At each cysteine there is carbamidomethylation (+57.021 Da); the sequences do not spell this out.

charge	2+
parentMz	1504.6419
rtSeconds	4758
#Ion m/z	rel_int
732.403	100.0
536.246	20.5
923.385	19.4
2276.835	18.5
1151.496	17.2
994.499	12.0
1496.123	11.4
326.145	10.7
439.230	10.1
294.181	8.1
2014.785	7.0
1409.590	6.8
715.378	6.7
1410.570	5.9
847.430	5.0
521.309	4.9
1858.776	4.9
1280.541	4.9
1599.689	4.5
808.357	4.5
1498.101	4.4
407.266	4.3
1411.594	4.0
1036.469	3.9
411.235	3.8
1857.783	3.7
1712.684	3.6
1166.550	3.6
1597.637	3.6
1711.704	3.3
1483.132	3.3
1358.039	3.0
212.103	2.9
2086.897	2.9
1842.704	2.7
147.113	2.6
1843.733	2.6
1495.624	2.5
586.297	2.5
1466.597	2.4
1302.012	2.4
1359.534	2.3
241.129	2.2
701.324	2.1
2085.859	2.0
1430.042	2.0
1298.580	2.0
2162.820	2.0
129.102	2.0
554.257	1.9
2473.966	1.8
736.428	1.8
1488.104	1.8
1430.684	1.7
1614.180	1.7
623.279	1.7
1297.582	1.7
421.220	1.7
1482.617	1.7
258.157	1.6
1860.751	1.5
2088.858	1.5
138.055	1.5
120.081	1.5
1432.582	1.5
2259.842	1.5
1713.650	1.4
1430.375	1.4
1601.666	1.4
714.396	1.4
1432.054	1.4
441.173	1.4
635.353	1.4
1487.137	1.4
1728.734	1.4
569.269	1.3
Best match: TRYDSGQDLDEEGMNMGDFDPNNIFK
Confidence in the match: confident
Modifications: none | Mass error: +3.1 ppm | Protein: DnaJ homolog subfamily C member 7 (DNAJC7, Q99615) | Residues: 445-470 | Species: Homo sapiens | Neutral mass: 3007.269 Da | Residues the ladder does not order: T1-R2, G6-Q7, G17-D18
Marked peaks: imm F at 120.081, y1-H2O at 129.102, y1 at 147.113, int(PN) at 212.103, b2-NH3 at 241.129, b2 at 258.157, y2 at 294.181, int(PNN) at 326.145, y3 at 407.266, b3 at 421.220, int(PNNI) at 439.230, int(DPNN) at 441.173, y4 at 521.309, b4 at 536.246, int(PNNIF) at 586.297, b5 at 623.279, y5 at 635.353, y6-NH3 at 715.378, y6 at 732.403, b7 at 808.357, y7 at 847.430, b8 at 923.385, y8 at 994.499, b9 at 1036.469, b10 at 1151.496, y10 at 1166.550, b11 at 1280.541, y11 at 1297.582, y11 13C at 1298.580, b24++ at 1358.039, b12 at 1409.590, b13 at 1466.597, precursor-H2O++ at 1495.624, precursor-NH3++ at 1496.123, b14 at 1597.637, y14 at 1599.689, b15 at 1711.704, y15 at 1728.734, b16 at 1842.704, y16 at 1857.783, y16 13C at 1858.776, b18 at 2014.785, b20-NH3 at 2259.842

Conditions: Source organism: Homo sapiens. The sample: extract: whole proteome; method: triplex SILAC (light/medium/heavy), basic reversed-phase fractionation, Q Exactive; silac mix: light DMSO, medium lenalidomide 1 uM, heavy lenalidomide 10 uM; fraction: 03. Digestion enzyme: trypsin. Fragmentation was carried out by HCD.